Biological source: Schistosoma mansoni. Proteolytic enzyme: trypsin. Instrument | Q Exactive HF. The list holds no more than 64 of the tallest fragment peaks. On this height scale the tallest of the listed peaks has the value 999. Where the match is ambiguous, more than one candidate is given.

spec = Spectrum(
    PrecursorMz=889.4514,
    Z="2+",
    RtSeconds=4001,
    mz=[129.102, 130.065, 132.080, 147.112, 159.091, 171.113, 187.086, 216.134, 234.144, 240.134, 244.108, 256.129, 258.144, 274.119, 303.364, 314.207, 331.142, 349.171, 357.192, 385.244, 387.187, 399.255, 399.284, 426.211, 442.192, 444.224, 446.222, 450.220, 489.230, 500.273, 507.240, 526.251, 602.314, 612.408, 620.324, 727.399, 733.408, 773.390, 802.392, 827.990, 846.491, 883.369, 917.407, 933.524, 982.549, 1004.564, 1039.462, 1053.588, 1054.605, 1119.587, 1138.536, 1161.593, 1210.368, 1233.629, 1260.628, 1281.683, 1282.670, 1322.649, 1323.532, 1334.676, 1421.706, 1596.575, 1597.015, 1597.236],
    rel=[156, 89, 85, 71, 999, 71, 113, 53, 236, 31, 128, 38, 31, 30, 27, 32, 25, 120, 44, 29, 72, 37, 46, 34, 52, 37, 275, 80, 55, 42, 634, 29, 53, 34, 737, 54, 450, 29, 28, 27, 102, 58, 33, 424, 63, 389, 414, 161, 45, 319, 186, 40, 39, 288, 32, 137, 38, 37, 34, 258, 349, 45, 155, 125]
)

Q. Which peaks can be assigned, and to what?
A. y1-H2O 129.102, y1 147.112, Imm-W 159.091, b2 171.113, y2-H2O 216.134, y2 234.144, internal-GW 244.108, internal-WS 274.119, internal-SLI 314.207, internal-GWS 331.142, y3 349.171, b3 357.192, internal-ASLI 385.244, internal-DASL 387.187, b4-H2O 426.211, b4 444.224, y4 450.220, y5-H2O 489.230, y5 507.240, y6-H2O 602.314, y6 620.324, y7 733.408, y8 846.491, y9 933.524, y10 1004.564, y11 1119.587, y12 1233.629, y13 1334.676, y14 1421.706

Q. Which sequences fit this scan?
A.
1. LGWSTNDASLILGTDSK (prob. 0.99)
Another precursor seems to contribute: KVIISAPSADAPMFVVGVNENSYEK, 3+, precursor 889.12. Ions: y4 526.251, b6 612.408, b10 982.549, y9 1039.462, b11 1053.588, y10 1138.536, b13 1281.683